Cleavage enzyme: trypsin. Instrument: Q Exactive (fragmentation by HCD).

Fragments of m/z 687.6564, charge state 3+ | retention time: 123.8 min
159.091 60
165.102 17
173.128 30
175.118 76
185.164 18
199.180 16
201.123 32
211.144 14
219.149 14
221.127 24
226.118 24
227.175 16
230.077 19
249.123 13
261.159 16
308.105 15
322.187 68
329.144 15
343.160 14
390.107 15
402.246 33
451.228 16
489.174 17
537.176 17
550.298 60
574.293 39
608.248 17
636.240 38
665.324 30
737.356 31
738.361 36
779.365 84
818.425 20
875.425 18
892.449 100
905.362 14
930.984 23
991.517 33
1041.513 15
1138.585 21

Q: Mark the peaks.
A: y1 175.118, y2 322.187, y3 451.228, y3 2+ 226.118, y4 550.298, y5 665.324, y6 779.365, y7 892.449, y8 991.517, y9 1138.585, b2 308.105, b4 537.176, b5 636.240, y7-NH3 875.425, b7-H2O 905.362, a5 608.248, int TF-CO 221.127, int DN 230.077, int TF 249.123, int DNV 329.144, int LND 343.160, int C[Carbamidomethyl]DN 390.107, int C[Carbamidomethyl]DNV 489.174, imm(W) 159.091

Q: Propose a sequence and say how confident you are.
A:
- FC[Carbamidomethyl]DNVWTFVLNDVEFR - high, 99%

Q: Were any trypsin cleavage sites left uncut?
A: No missed cleavages.

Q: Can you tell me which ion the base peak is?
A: Ion: y7. m/z: 892.449. Corresponds to the last 7 residues (LNDVEFR), charge 1+.

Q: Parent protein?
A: Transcription initiation factor IIA subunit 2 (GTF2A2, P52657), residues 67 to 82.

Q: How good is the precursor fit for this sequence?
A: theoretical_mz=687.6560; error=+0.6 ppm.